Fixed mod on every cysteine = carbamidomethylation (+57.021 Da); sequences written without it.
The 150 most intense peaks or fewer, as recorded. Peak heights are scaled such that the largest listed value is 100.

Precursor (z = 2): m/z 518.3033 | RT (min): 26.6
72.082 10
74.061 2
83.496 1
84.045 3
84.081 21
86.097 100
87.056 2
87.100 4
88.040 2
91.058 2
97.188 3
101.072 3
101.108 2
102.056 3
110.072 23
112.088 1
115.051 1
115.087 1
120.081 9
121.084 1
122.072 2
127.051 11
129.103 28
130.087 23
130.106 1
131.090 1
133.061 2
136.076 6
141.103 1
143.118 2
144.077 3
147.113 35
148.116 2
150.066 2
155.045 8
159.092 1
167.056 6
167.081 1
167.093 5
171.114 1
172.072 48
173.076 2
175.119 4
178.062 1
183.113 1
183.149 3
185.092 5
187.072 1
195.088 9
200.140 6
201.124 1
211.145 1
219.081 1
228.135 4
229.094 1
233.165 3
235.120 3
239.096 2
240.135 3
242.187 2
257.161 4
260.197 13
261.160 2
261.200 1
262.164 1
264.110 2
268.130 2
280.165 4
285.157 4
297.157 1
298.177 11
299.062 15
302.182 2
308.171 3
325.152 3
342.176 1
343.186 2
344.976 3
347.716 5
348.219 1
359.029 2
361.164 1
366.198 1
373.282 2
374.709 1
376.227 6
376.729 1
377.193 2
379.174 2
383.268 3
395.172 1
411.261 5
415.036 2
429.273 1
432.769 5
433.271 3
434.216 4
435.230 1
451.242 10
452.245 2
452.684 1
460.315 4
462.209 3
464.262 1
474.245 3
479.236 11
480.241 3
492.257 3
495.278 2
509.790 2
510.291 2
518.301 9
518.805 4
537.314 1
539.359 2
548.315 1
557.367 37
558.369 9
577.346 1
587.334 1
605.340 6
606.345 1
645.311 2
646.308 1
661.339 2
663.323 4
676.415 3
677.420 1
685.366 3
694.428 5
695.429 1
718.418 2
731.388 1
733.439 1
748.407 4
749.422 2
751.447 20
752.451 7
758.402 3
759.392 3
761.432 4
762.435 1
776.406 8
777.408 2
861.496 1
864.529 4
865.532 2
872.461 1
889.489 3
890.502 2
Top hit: GNIGHPSILK
ID confidence: almost certain, 99%
Modified residues: none
Elemental formula: C46H78N14O13
Monoisotopic mass: 1034.5873 Da
Precursor error: +4.6 ppm
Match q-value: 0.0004
Termini: one end was not made by the enzyme
Stretches of unproven order: G1-N2
Marked peaks:
- y1, 147.113
- y2, 260.197
- y3, 373.282
- y4, 460.315
- y5, 557.367
- y6, 694.428
- y6++, 347.716
- y7, 751.447
- y7++, 376.227
- y8, 864.529
- y8++, 432.769
- b2, 172.072
- b3, 285.157
- b4, 342.176
- b5, 479.236
- b7, 663.323
- b8, 776.406
- b9, 889.489
- y1-H2O, 129.103
- y1-NH3, 130.087
- y2-H2O, 242.187
- y5-H2O, 539.359
- y6-H2O, 676.415
- y7-H2O, 733.439
- b2-NH3, 155.045
- b3-NH3, 268.130
- b4-NH3, 325.152
- b5-NH3, 462.209
- b7-H2O, 645.311
- b8-H2O, 758.402
- b9-NH3, 872.461
- a2, 144.077
- a3, 257.161
- a5, 451.242
- a8, 748.407
- a9, 861.496
- precursor-NH3++, 509.790
- precursor++, 518.301
- internal-IG-CO, 143.118
- internal-PS-H2O, 167.081
- internal-GH-CO, 167.093
- internal-IG, 171.114
- internal-SI-H2O, 183.113
- internal-PS, 185.092
- internal-GH, 195.088
- internal-NI-CO, 200.140
- internal-SI, 201.124
- internal-NI, 228.135
- internal-HP, 235.120
- internal-PSI-H2O, 280.165
- internal-PSI, 298.177
- internal-IGH, 308.171
- internal-GHPS, 379.174
- internal-PSIL, 411.261
- imm(K-NH3), 84.081
- imm(L/I), 86.097
- imm(N), 87.056
- imm(K), 101.108
- imm(H), 110.072
- imm(L/I) iso1, 87.100
- y1-H2O iso1, 130.106
- y1-NH3 iso1, 131.090
- y1 iso1, 148.116
- b2 iso1, 173.076
- y2 iso1, 261.200
- y6++ iso1, 348.219
- y7++ iso1, 376.729
- y8++ iso1, 433.271
- a5 iso1, 452.245
- b5 iso1, 480.241
- precursor-NH3++ iso1, 510.291
- precursor++ iso1, 518.805
- y5 iso1, 558.369
- y6-H2O iso1, 677.420
- y6 iso1, 695.429
- y7 iso1, 752.451
- b8 iso1, 777.408
- y8 iso1, 865.532

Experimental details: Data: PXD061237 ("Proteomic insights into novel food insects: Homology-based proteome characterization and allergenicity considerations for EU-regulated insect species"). Experimental condition: material: dried whole insect powder. The proteins had been digested by trypsin. The measurements were made on Q Exactive HF.